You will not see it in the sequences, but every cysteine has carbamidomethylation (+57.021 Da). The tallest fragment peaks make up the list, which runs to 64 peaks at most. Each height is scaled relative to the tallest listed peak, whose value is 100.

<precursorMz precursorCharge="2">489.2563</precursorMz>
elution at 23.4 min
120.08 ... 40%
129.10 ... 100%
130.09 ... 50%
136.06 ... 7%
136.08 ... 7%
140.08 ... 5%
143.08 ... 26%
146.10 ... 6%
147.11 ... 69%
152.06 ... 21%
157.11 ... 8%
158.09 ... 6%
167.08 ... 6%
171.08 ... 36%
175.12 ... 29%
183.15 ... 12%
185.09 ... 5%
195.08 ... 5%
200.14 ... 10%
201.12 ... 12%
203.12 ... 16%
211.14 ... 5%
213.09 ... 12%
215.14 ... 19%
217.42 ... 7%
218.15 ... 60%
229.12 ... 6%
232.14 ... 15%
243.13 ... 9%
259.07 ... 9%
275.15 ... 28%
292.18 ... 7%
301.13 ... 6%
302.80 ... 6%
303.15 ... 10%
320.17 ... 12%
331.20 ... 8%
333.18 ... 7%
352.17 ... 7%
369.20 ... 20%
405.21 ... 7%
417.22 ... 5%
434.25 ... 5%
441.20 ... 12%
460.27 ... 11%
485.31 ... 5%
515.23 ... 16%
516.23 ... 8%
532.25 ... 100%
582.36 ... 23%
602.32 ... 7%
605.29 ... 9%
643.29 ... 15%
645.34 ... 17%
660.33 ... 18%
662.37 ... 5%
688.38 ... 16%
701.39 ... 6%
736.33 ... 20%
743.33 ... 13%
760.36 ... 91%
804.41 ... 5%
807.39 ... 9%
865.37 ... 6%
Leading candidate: RYPDLDAK
Reliability: 0.99
Not ruled out: n/a
Chemical formula: C43H68N12O14 | Bond coverage: 6 of 7 | Protein's organism: Proteus mirabilis | Neutral mass: 976.498 Da | Stretches of unproven order: R1-Y2
Peak assignments:
y(1)-H2O: 129.10
b(4): 532.25
b(6): 760.36
y(1): 147.11
y(2): 218.15
y(1)-NH3: 130.09
b(5): 645.34
b(6)-NH3: 743.33
int. PDLD: 441.20
y(2)-NH3: 201.12
b(2): 320.17
int. PD: 213.09
y(2)-H2O: 200.14
b(2)-NH3: 303.15
y(3): 333.18
Imm-Y: 136.08
a(2): 292.18
int. DL: 229.12
b(3): 417.22
int. PD-CO: 185.09
Likely also present: LEMAETER (2+, m/z 489.73): y(1) 175.12, b(2) 243.13, y(3) 405.21, y(5) 605.29, y(6) 736.33, y(7) 865.37

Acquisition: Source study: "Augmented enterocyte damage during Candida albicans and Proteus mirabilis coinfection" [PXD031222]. Species listed for the study: Candida albicans and Proteus mirabilis HI4320. Sample details: strain: HI4320; medium: KBM cell culture medium; treatment: none (unconditioned medium); time: 5 h. Enzymatic digestion was performed using trypsin. The mass spectrometer used for acquisition was Q Exactive HF.